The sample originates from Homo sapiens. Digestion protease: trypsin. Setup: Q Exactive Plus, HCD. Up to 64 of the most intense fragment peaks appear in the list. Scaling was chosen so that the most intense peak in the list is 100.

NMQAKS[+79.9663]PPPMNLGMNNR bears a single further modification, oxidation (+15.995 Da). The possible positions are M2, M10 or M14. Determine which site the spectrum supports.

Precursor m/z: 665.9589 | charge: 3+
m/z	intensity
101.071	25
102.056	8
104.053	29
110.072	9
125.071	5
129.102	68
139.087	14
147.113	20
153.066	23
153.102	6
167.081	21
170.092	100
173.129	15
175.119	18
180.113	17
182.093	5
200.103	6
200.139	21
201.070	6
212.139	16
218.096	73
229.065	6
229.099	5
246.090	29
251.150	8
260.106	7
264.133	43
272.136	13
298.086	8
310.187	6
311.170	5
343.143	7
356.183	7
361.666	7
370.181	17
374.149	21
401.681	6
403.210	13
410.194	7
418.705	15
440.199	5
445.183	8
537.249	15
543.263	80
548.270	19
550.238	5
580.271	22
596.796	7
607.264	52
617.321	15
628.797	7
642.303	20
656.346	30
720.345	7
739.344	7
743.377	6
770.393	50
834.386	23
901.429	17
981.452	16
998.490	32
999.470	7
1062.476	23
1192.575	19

It sits on M14: NMQAKS[+79.9663]PPPMNLGM[+15.9949]NNR. M14, not M10, is consistent with y5 at 607.264, y6 at 720.345 and y7 at 834.386. M14 accounts for b2 at 246.090, y5 at 607.264 and y7 at 834.386, which M2 cannot do.

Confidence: near certain, 99%
Fragment ions:
175.12,y1
403.21,y3
550.24,y4
607.26,y5
720.35,y6
834.39,y7
1062.48,y9
580.27,y10++
628.80,y11++
246.09,b2
374.15,b3
445.18,b4
272.14,y2-NH3
543.26,y5-CH4SO
656.35,y6-CH4SO
770.39,y7-CH4SO
901.43,y8-CH4SO
548.27,y10-CH4SO++
596.80,y11-CH4SO++
229.07,b2-NH3
642.30,b6-H3PO4
739.34,b7-H3PO4
370.18,b7-H3PO4++
418.71,b8-H3PO4++
218.10,a2
343.14,internal PMN
440.20,internal PPMN
537.25,internal PPPMN
101.07,immonium Q
104.05,immonium M